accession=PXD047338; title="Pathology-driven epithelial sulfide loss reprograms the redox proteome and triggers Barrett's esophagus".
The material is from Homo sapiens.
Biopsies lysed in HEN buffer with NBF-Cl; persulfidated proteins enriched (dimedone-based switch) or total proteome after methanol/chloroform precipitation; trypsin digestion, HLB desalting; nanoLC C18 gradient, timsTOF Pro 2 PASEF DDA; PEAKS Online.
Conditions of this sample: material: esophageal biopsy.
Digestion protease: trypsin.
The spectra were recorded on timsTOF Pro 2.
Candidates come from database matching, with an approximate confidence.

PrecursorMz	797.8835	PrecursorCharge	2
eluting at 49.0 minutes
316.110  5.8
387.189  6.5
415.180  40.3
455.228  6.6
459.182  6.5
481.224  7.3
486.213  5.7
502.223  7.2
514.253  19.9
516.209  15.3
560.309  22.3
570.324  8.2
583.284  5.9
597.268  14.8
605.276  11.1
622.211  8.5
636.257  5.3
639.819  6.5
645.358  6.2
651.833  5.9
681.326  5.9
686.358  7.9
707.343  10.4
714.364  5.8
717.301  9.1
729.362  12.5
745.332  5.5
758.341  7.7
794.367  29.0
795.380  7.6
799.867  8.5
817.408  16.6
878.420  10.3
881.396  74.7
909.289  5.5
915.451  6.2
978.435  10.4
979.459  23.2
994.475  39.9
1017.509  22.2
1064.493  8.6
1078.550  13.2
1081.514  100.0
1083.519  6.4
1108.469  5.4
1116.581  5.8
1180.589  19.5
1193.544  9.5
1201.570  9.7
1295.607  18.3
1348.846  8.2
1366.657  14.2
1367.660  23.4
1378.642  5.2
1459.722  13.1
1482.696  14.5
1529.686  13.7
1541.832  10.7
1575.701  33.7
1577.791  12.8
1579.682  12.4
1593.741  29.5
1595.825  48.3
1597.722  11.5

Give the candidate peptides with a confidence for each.
VEADVSLSSM[Oxidation]QGDLK, 0.99

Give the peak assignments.
y5 (560.31) | y6 (707.34) | y7 (794.37) | y8 (881.40) | y9 (994.48) | y10 (1081.51) | y11 (1180.59) | y12 (1295.61) | y13 (1366.66) | b4 (415.18) | b5 (514.25) | b7 (714.36) | y10-NH3 (1064.49) | y11-CH4SO (1116.58) | a4 (387.19) | internal EAD (316.11) | y13 isotope (1367.66)